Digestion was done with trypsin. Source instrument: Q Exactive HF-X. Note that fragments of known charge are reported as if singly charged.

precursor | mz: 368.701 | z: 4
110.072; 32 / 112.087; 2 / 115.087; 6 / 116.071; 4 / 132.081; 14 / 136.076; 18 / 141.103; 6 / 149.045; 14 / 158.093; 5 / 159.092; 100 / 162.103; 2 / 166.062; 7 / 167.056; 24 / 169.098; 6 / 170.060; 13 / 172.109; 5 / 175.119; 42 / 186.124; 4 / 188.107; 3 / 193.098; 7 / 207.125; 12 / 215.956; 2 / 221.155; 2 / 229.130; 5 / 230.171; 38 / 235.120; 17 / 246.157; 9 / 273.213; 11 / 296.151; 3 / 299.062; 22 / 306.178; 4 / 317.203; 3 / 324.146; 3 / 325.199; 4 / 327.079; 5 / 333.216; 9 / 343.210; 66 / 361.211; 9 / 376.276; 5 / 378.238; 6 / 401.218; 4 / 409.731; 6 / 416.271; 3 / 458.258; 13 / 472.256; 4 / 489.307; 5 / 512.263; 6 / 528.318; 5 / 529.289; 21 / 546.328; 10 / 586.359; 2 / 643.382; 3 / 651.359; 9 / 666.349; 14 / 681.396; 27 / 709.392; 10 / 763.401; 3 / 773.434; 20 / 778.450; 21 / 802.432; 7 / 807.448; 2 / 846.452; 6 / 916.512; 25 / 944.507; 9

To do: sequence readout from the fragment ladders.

Precursor (4+) at m/z 368.701: neutral mass 1470.775 Da.

y series | from C-terminus | start H2O + H+ (19.018):
y1 175.119: +156.101 = R
y2 246.157: +71.038 = A
y3 343.210: +97.053 = P
y4 529.289: +186.079 = W
y5 666.349: +137.060 = H
y6 763.401: +97.052 = P
From the last y ion up to MH+: 708.38 = a gap, left open

b series from the N-terminal end, starting value H+ (1.007):
b2 489.307: +488.300 = perhaps K(+229.16) + M (order unknown)
b3 546.328: +57.021 = G
b4 709.392: +163.064 = Y

These singly charged ions give only part of the sequence: {488.300}GYPHWPAR.

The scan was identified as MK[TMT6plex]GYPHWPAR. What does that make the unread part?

488.300: MK[TMT6plex], 488.298 by calculation
The whole peptide comes to 1470.776 Da, against 1470.775 measured.

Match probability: 0.99
Explained peaks: [(159.092, "immonium W"), (343.210, "y3"), (175.119, "y1"), (230.171, "whole tag"), (110.072, "immonium H"), (681.396, "a4"), (529.289, "y4"), (136.076, "immonium Y"), (235.120, "int(PH)"), (666.349, "y5"), (207.125, "int(PH-28)"), (709.392, "b4"), (546.328, "b3"), (246.157, "y2"), (169.098, "int(PA)"), (512.263, "y4-17"), (141.103, "int(PA-28)"), (158.093, "y1-17"), (229.130, "y2-17"), (172.109, "y3(2+)"), (489.307, "b2"), (528.318, "b3-18"), (325.199, "y3-18"), (472.256, "b6(2+)"), (763.401, "y6"), (296.151, "int(HW-28)"), (324.146, "int(HW)"), (112.087, "immonium R-17")]